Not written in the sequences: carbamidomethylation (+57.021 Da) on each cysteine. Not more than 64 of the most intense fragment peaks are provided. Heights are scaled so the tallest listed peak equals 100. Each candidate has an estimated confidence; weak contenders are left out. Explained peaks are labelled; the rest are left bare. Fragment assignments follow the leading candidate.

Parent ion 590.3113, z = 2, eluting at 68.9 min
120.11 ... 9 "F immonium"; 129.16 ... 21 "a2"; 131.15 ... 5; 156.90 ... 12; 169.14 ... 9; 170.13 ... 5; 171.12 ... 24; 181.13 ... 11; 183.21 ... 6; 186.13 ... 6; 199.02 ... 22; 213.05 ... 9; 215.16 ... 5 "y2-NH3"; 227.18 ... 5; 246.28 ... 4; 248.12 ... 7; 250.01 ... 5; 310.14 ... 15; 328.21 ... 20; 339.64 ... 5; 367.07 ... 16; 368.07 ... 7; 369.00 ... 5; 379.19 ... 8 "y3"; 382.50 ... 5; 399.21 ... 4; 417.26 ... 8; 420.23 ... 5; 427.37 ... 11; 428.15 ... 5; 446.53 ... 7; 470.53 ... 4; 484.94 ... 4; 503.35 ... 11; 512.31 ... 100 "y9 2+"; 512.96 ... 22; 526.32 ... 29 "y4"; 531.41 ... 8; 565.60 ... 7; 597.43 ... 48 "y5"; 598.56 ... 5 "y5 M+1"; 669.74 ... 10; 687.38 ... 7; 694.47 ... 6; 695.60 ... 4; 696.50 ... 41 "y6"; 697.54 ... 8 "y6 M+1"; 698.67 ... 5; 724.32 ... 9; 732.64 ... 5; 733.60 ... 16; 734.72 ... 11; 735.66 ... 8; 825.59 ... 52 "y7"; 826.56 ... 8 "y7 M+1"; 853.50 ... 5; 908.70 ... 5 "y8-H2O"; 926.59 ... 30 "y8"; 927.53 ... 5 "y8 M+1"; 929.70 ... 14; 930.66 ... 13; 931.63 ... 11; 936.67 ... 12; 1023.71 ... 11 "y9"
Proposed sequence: GVPTEVAFFGR
Match probability: 99%
Molecular formula: C55H82N14O15
Calculated monoisotopic mass: 1178.6084 Da
Bond coverage: 7 of 10
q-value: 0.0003
Measured neutral mass: 1178.608 Da
Stretches of unproven order: G1-V2, F9-R11

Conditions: Source species: Methylorubrum extorquens PA1. Recorded for this sample: strain: PA1; material: bacterial cells. Digest: trypsin. Precursors were fragmented using HCD; instrument: Orbitrap Fusion. The fragment scans are low resolution (about ±0.5 m/z).